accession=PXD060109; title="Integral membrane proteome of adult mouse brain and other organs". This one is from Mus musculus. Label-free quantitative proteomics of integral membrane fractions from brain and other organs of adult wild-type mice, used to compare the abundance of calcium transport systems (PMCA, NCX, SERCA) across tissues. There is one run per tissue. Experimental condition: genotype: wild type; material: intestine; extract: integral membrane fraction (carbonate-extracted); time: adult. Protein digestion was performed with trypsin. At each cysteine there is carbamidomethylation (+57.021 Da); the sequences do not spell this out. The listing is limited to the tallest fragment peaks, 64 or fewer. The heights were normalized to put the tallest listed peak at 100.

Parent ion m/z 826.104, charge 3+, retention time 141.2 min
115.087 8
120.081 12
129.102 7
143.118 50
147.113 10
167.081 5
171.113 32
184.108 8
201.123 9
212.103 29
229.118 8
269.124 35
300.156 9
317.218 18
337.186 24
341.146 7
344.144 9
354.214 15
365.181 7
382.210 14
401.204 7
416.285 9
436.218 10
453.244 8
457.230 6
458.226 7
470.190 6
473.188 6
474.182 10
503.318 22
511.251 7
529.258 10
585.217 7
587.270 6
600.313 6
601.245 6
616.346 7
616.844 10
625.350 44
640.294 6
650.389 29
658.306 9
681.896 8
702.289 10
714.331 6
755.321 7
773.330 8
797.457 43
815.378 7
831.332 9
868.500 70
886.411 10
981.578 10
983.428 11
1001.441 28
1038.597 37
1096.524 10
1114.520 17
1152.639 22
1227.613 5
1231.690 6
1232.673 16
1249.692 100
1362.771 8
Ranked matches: {"GIETGAEDIDILPNGLAFFSVGLK": "99%"}
Modified residues: none | Explained intensity: 86% | Backbone bonds with an ion: 21 of 23 | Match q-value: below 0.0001 | From protein: Serum paraoxonase/arylesterase 2 (Pon2, Q62086) | Measured neutral mass: 2475.290 Da | Order taken from the database: G1-I2, G22-L23
Matched peaks:
115.087 8 unassigned
120.081 12 immonium F
129.102 7 y1-H2O
143.118 50 a2
147.113 10 y1
167.081 5 unassigned
171.113 32 b2
184.108 8 internal-PN-CO
201.123 9 internal-DI-CO
212.103 29 internal-PN
229.118 8 internal-DI
269.124 35 internal-PNG
300.156 9 b3
317.218 18 y3
337.186 24 unassigned
341.146 7 unassigned
344.144 9 internal-DID
354.214 15 unassigned
365.181 7 unassigned
382.210 14 internal-LPNG
401.204 7 b4
416.285 9 y4
436.218 10 unassigned
453.244 8 internal-PNGLA
457.230 6 internal-DIDI
458.226 7 b5
470.190 6 unassigned
473.188 6 internal-EDID
474.182 10 unassigned
503.318 22 y5
511.251 7 b6-H2O
529.258 10 b6
585.217 7 unassigned
587.270 6 unassigned
600.313 6 internal-PNGLAF
601.245 6 unassigned
616.346 7 y12-H2O^2
616.844 10 y12-NH3^2
625.350 44 y12^2
640.294 6 b7-H2O
650.389 29 y6
658.306 9 b7
681.896 8 y13^2
702.289 10 unassigned
714.331 6 unassigned
755.321 7 b8-H2O
773.330 8 b8
797.457 43 y7
815.378 7 unassigned
831.332 9 unassigned
868.500 70 y8
886.411 10 b9
981.578 10 y9
983.428 11 b10-H2O
1001.441 28 b10
1038.597 37 y10
1096.524 10 b11-H2O
1114.520 17 b11
1152.639 22 y11
1227.613 5 b12
1231.690 6 y12-H2O
1232.673 16 y12-NH3
1249.692 100 y12
1362.771 8 y13